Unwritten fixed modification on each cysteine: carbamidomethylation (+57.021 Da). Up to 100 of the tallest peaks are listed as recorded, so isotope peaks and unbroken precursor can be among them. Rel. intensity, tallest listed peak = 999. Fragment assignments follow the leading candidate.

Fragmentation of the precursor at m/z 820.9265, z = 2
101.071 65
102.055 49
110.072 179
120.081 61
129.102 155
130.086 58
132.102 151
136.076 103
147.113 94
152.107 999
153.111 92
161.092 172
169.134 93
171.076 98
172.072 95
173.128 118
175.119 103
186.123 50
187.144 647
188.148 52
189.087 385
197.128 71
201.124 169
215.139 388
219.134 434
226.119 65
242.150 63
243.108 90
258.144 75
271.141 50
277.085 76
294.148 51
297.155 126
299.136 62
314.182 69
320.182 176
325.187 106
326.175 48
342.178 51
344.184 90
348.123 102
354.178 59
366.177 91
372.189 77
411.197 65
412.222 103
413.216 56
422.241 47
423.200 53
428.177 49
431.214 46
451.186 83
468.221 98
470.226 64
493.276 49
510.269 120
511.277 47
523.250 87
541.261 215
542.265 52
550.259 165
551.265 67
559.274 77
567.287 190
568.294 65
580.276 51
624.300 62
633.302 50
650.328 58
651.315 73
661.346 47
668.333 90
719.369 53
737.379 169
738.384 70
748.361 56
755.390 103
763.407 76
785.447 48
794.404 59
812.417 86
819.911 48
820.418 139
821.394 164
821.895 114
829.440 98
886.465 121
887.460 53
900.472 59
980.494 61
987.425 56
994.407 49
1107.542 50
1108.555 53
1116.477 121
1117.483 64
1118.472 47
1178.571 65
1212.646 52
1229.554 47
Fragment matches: 102.055 = imm(E) | 132.102 = y1 | 187.144 = a2 | 188.148 = a2 M+1 | 197.128 = b2-H2O | 201.124 = y2-H2O | 215.139 = b2 | 219.134 = y2 | 226.119 = GPA internal | 243.108 = AGN internal | 271.141 = GNV internal | 297.155 = GPAA internal | 320.182 = y3 | 325.187 = GAK[Crotonyl] internal | 326.175 = b3-H2O | 342.178 = AGNV internal | 344.184 = b3 | 372.189 = GNVT internal | 411.197 = PAAGN internal | 412.222 = SGAK[Crotonyl] internal | 422.241 = AK[Crotonyl]GP internal | 431.214 = b4 | 470.226 = b5-H2O | 510.269 = PAAGNV internal | 511.277 = PAAGNV internal M+1 | 541.261 = b6-H2O | 542.265 = b6-H2O M+1 | 559.274 = b6 | 661.346 = y7 | 737.379 = b7-H2O | 738.384 = b7-H2O M+1 | 755.390 = b7 | 794.404 = b8-H2O | 812.417 = b8 | 829.440 = y9 | 886.465 = y10 | 887.460 = y10 M+1 | 980.494 = b10 | 1108.555 = b12
Ranking:
1. TIESGAK[Crotonyl]GPAAGNVTSL - strong
Modified residues: crotonylation on K7
Molecular formula: C70H117N19O26
Theoretical neutral mass: 1639.8417 Da
Mass error: -2.0 ppm
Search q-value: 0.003
From protein: Cold shock protein CspA (cspA, P0A9Y1)
Species: Escherichia coli
Precursor neutral mass: 1639.838 Da
Residues the ladder does not order: T1-I2, G5-A6, P9-A10, A11-G12, N13-V14

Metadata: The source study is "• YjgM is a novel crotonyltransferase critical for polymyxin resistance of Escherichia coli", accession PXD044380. Sample species: Escherichia coli. Recorded for this sample: material: whole-cell protein; genotype: wild type; extract: crotonyl-lysine peptide enrichment. enzyme=trypsin. Measured on Q Exactive (HCD).